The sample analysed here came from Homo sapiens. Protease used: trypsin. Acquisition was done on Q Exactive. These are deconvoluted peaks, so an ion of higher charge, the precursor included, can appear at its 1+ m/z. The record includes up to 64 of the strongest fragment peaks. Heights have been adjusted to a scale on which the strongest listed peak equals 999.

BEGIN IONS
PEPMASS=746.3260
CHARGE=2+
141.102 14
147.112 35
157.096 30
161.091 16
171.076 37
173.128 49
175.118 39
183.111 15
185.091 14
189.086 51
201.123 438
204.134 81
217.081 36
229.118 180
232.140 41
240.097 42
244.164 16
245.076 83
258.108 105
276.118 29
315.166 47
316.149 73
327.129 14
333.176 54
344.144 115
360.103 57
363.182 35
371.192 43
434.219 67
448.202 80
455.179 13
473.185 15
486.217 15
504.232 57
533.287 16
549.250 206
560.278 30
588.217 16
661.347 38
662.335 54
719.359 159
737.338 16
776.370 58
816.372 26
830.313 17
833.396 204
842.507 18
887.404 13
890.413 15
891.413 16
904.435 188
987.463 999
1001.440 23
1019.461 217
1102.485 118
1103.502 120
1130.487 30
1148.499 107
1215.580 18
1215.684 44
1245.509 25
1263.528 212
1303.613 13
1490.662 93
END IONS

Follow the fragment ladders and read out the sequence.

With m/z 746.3260 and charge 2+, the precursor has a neutral mass of 1490.637 Da.

y series, read from the C-terminus, starting from water plus a proton (19.018):
y1 147.112: +128.094 = K
y2 204.134: +57.022 = G
y3 333.176: +129.042 = E
y4 448.202: +115.026 = D
y5 549.250: +101.048 = T
y6 662.335: +113.085 = L/I
y7 719.359: +57.024 = G
y8 833.396: +114.037 = N
y9 904.435: +71.039 = A
y10 1019.461: +115.026 = D
y11 1148.499: +129.038 = E
y12 1263.528: +115.029 = D
End of the y ladder to MH+: 228.12 = a gap that fits D + L/I, or E + V (order open)

b series, N-terminal end first, starting from the mass of a proton (1.007):
b2 229.118: +228.111 = a gap that fits D + L/I, or E + V, or M + P (order open)
b3 344.144: +115.026 = D
b4 473.185: +129.041 = E
b5 588.217: +115.032 = D
b? 830.313: +242.096 = a gap that fits N + Q (order open)

These steps get as far as (228.111 Da)DEDANGLTDEGK, leaving the gaps open. L = Leu or Ile.

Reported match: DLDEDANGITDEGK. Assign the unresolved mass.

Gap 228.111 -> DL (228.111)
Calculated mass 1490.637 Da; observed 1490.637 Da.

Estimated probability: 99%
Identified fragments:
- y1, 147.112
- TD-CO internal, 189.086
- a2, 201.123
- y2, 204.134
- TD internal, 217.081
- b2, 229.118
- DE internal, 245.076
- y3-H2O, 315.166
- a3, 316.149
- y3, 333.176
- b3, 344.144
- DED internal, 360.103
- y4, 448.202
- b4-H2O, 455.179
- b4, 473.185
- y5, 549.250
- b5, 588.217
- y6, 662.335
- y7, 719.359
- y8-NH3, 816.372
- b8, 830.313
- y8, 833.396
- y9-NH3, 887.404
- y9, 904.435
- y10, 1019.461
- y11-H2O, 1130.487
- y11, 1148.499
- y12-H2O, 1245.509
- y12, 1263.528